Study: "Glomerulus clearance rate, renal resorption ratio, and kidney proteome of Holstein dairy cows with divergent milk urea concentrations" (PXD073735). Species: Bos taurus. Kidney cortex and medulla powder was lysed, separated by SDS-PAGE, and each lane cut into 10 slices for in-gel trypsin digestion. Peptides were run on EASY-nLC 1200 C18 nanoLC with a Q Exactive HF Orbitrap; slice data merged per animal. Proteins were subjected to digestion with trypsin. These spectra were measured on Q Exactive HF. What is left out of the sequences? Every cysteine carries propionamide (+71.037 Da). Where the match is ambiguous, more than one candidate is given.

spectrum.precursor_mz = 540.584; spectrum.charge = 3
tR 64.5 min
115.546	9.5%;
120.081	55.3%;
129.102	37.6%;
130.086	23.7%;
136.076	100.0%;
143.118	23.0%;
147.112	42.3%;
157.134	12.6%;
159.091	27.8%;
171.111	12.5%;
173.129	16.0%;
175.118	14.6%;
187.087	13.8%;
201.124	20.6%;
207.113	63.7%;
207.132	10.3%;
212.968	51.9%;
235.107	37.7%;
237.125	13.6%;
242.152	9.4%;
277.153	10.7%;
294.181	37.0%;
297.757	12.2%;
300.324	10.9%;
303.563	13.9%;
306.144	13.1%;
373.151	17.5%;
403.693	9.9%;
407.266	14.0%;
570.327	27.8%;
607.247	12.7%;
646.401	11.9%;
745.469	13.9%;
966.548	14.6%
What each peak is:
- Imm-F, 120.08
- y1-H2O, 129.10
- y1-NH3, 130.09
- Imm-Y, 136.08
- y1, 147.11
- Imm-W, 159.09
- a2, 207.11
- b2, 235.11
- y2-NH3, 277.15
- y2, 294.18
- b3, 306.14
- AWD internal, 373.15
- y3, 407.27
- y4, 570.33
- b5, 607.25
Proposed sequence: AYAWDANEEYLFK - secure
Elemental formula: C77H102N16O23
Calculated mass: 1618.7304 Da
Intensity explained: 64%
Bond coverage: 7 of 12
Species: Bos taurus
Measured neutral mass: 1618.730 Da
Stretches of unproven order: A1-Y2, W4-D5, A6-E9